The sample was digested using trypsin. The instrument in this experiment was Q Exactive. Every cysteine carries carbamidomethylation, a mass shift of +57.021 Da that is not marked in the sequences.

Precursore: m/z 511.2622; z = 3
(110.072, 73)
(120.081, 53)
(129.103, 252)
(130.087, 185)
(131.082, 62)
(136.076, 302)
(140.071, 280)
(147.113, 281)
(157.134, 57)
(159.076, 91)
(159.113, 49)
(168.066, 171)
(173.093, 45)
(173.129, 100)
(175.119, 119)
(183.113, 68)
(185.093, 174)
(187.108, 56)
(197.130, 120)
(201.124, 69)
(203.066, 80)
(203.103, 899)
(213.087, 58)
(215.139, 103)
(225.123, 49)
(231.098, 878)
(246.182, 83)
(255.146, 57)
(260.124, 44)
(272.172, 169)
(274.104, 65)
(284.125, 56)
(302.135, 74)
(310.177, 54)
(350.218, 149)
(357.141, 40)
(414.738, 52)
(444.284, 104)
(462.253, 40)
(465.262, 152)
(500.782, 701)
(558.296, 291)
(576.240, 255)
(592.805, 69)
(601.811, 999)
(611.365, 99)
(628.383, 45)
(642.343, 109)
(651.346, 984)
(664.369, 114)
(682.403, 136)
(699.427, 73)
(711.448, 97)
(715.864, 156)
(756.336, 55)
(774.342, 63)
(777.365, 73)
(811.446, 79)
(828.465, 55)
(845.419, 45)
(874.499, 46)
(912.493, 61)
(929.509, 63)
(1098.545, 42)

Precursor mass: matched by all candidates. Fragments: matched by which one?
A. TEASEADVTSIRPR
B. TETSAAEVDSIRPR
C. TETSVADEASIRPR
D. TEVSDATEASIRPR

It's D: TEVSDATEASIRPR. In terms of matched b and y ions, the counts are 7 for A, 6 for B, 10 for C and 14 for D.

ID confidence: 0.99
Ions assigned: 601.811 is y11^2, 651.346 is y12^2, 203.103 is a2, 231.098 is b2, 500.782 is y9^2, 558.296 is y10^2, 272.172 is y2, 715.864 is y13^2, 465.262 is y8^2, 350.218 is y6^2, 682.403 is y6-17, 175.119 is y1, 642.343 is y12-18^2, 173.129 is SI-28 internal, 611.365 is y5-17, 159.076 is AS internal, 203.066 is SD internal, 811.446 is y7-17, 302.135 is VSD internal, 699.427 is y6, 201.124 is SI internal, 592.805 is y11-18^2, 183.113 is SI-18 internal, 274.104 is SDA internal, 929.509 is y8, 131.082 is AS-28 internal, 912.493 is y8-17, 213.087 is b2-18, 255.146 is y2-17, 187.108 is VS internal, 284.125 is VSD-18 internal, 828.465 is y7, 414.738 is y7^2, 159.113 is VS-28 internal, 173.093 is AT internal, 1098.545 is y10-17